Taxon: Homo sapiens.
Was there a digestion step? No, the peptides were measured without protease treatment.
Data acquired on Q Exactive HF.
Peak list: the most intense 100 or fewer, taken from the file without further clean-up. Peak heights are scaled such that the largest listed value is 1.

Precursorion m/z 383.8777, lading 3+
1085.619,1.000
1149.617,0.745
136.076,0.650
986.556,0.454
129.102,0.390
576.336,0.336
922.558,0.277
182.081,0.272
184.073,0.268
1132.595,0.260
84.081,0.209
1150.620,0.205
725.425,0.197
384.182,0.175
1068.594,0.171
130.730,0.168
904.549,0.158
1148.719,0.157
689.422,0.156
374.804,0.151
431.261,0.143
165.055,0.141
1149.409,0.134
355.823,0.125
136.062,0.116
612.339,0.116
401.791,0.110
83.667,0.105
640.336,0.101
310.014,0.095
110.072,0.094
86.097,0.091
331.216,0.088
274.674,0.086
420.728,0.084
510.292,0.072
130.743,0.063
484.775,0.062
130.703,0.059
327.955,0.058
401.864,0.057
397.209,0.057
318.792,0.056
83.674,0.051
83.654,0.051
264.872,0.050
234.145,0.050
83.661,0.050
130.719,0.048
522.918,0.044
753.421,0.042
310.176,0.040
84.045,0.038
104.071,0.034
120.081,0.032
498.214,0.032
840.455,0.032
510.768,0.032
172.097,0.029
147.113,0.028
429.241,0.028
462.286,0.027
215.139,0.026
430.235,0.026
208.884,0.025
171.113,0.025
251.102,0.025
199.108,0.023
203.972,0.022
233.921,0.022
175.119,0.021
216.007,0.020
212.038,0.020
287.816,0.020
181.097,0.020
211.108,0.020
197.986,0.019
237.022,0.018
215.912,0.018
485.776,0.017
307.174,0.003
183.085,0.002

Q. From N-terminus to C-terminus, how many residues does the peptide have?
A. The peptide has 9 residues.

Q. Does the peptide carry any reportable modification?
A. Yes. Mods: oxidation on M3.

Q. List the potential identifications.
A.
  RKM(ox)AHISKY - 0.95

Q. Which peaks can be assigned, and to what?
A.
y1: 182.081
y2: 310.176
y3: 397.209
y3 2+: 199.108
y4: 510.292
b5: 640.336
b6: 753.421
b7: 840.455
b7 2+: 420.728
b8 2+: 484.775
b5-CH4SO: 576.336
b6-CH4SO: 689.422
b8-CH4SO: 904.549
a5: 612.339
a6: 725.425
parent: 1149.617
imm K-NH3: 84.081
imm L/I: 86.097
imm H: 110.072
imm Y: 136.076
y1 M+1: 183.085
parent M+1: 1150.620

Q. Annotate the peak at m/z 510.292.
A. Peak m/z 510.292 -> y4: the last 4 residues (ISKY), charge 1+.

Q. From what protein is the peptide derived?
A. DNA mismatch repair protein Msh6 (MSH6, P52701), residues 497 to 505.

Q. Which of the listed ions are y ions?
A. y1, y2, y3 and y4.